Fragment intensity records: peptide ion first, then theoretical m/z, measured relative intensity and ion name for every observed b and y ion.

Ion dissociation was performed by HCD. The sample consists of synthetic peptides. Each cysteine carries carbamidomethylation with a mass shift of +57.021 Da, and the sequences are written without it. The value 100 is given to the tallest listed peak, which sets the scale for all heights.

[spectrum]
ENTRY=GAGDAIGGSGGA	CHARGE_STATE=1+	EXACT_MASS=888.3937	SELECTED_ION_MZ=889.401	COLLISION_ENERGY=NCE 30
mass & rel. int. & ion \\
129.066 & 13 & b2+ \\
301.114 & 59 & b4+ \\
348.151 & 20 & y5+ \\
372.151 & 100 & b5+ \\
405.173 & 92 & y6+ \\
485.235 & 44 & b6+ \\
518.257 & 61 & y7+ \\
542.257 & 13 & b7+ \\
589.294 & 15 & y8+ \\
686.310 & 11 & b9+ \\

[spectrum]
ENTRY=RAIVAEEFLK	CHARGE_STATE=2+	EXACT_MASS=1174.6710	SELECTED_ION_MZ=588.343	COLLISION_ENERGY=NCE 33
mass & rel. int. & ion \\
147.113 & 47 & y1+ \\
256.171 & 1 & b5++ \\
260.197 & 30 & y2+ \\
320.692 & 4 & b6++ \\
341.230 & 2 & b3+ \\
385.214 & 6 & b7++ \\
407.265 & 14 & y3+ \\
440.298 & 8 & b4+ \\
511.335 & 12 & b5+ \\
536.308 & 7 & y4+ \\
640.378 & 34 & b6+ \\
665.350 & 2 & y5+ \\
736.388 & 3 & y6+ \\
769.420 & 100 & b7+ \\
835.456 & 2 & y7+ \\
916.489 & 71 & b8+ \\
948.540 & 1 & y8+ \\
1019.577 & 2 & y9+ \\
1029.573 & 30 & b9+ \\

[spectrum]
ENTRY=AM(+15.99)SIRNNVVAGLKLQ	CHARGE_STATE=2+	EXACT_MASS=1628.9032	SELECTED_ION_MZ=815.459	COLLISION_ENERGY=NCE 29
mass & rel. int. & ion \\
147.076 & 16 & y1+ \\
219.080 & 2 & b2+ \\
260.160 & 20 & y2+ \\
388.255 & 32 & y3+ \\
402.195 & 2 & b7++ \\
451.729 & 17 & b8++ \\
501.263 & 7 & b9++ \\
501.340 & 5 & y4+ \\
536.782 & 7 & b10++ \\
558.361 & 15 & y5+ \\
565.293 & 21 & b11++ \\
575.297 & 2 & b5+ \\
621.835 & 5 & b12++ \\
629.398 & 14 & y6+ \\
685.882 & 9 & b13++ \\
706.423 & 2 & y13++ \\
742.424 & 100 & b14++ \\
803.383 & 3 & b7+ \\
902.451 & 13 & b8+ \\
1001.520 & 28 & b9+ \\
1072.557 & 28 & b10+ \\
1129.578 & 29 & b11+ \\
1242.662 & 70 & b12+ \\
1370.757 & 10 & b13+ \\
1411.838 & 2 & y13+ \\

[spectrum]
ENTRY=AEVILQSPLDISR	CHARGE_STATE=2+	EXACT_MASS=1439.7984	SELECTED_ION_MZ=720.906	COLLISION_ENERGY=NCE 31
mass & rel. int. & ion \\
175.119 & 6 & y1+ \\
201.087 & 55 & b2+ \\
262.151 & 9 & y2+ \\
300.155 & 100 & b3+ \\
350.703 & 1 & y6++ \\
375.235 & 14 & y3+ \\
413.239 & 45 & b4+ \\
458.248 & 2 & y8++ \\
490.262 & 4 & y4+ \\
514.790 & 2 & y9++ \\
526.324 & 11 & b5+ \\
603.346 & 1 & y5+ \\
654.382 & 3 & b6+ \\
700.399 & 47 & y6+ \\
741.414 & 3 & b7+ \\
787.431 & 78 & y7+ \\
915.489 & 67 & y8+ \\
1028.573 & 73 & y9+ \\
1141.658 & 22 & y10+ \\
1240.726 & 3 & y11+ \\

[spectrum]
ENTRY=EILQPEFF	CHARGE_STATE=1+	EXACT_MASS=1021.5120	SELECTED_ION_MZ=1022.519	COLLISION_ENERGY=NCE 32
mass & rel. int. & ion \\
166.086 & 13 & y1+ \\
243.134 & 49 & b2+ \\
313.155 & 61 & y2+ \\
356.218 & 17 & b3+ \\
442.197 & 7 & y3+ \\
484.277 & 7 & b4+ \\
539.250 & 100 & y4+ \\
667.309 & 3 & y5+ \\

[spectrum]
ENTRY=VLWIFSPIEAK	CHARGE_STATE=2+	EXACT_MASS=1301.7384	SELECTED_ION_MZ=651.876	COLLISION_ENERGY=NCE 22
mass & rel. int. & ion \\
213.160 & 11 & b2+ \\
399.239 & 50 & b3+ \\
512.323 & 30 & b4+ \\
545.800 & 29 & y9++ \\
557.329 & 3 & y5+ \\
602.342 & 2 & y10++ \\
644.361 & 11 & y6+ \\
659.392 & 2 & b5+ \\
791.430 & 100 & y7+ \\
904.514 & 19 & y8+ \\
1090.593 & 19 & y9+ \\

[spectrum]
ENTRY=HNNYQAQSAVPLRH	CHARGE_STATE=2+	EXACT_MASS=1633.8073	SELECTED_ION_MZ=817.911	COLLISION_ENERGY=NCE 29
mass & rel. int. & ion \\
156.077 & 9 & y1+ \\
252.109 & 61 & b2+ \\
312.178 & 6 & y2+ \\
366.152 & 17 & b3+ \\
425.262 & 2 & y3+ \\
522.315 & 100 & y4+ \\
529.215 & 19 & b4+ \\
621.383 & 13 & y5+ \\
657.274 & 18 & b5+ \\
692.420 & 9 & y6+ \\
728.311 & 13 & b6+ \\
740.376 & 30 & b13++ \\
749.381 & 65 & y13++ \\
779.452 & 24 & y7+ \\
856.370 & 9 & b7+ \\
907.511 & 24 & y8+ \\
978.548 & 35 & y9+ \\
1014.439 & 11 & b9+ \\
1106.607 & 29 & y10+ \\
1113.507 & 41 & b10+ \\
1269.670 & 23 & y11+ \\
1323.644 & 1 & b12+ \\
1383.713 & 41 & y12+ \\
1479.745 & 3 & b13+ \\
1497.756 & 21 & y13+ \\

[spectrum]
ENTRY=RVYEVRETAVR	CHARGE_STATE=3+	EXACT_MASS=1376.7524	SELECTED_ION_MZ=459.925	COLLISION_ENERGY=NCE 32
mass & rel. int. & ion \\
175.119 & 21 & y1+ \\
256.177 & 3 & b2+ \\
274.187 & 3 & y2+ \\
345.224 & 5 & y3+ \\
366.212 & 1 & y6++ \\
402.230 & 6 & b6++ \\
415.746 & 100 & y7++ \\
419.240 & 9 & b3+ \\
446.272 & 12 & y4+ \\
466.751 & 3 & b7++ \\
480.267 & 1 & y8++ \\
517.275 & 5 & b8++ \\
548.283 & 50 & b4+ \\
552.793 & 20 & b9++ \\
561.799 & 15 & y9++ \\
575.315 & 15 & y5+ \\
602.328 & 14 & b10++ \\
611.333 & 20 & y10++ \\
647.351 & 4 & b5+ \\

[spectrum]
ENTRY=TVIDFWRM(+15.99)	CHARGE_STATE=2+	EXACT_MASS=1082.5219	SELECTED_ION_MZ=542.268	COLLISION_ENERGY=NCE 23
mass & rel. int. & ion \\
166.053 & 4 & y1+ \\
201.123 & 63 & b2+ \\
314.207 & 8 & b3+ \\
322.154 & 4 & y2+ \\
429.234 & 5 & b4+ \\
442.210 & 23 & y6++ \\
491.744 & 2 & y7++ \\
508.234 & 11 & y3+ \\
576.303 & 2 & b5+ \\
655.302 & 16 & y4+ \\
770.329 & 42 & y5+ \\
883.413 & 100 & y6+ \\
918.483 & 4 & b7+ \\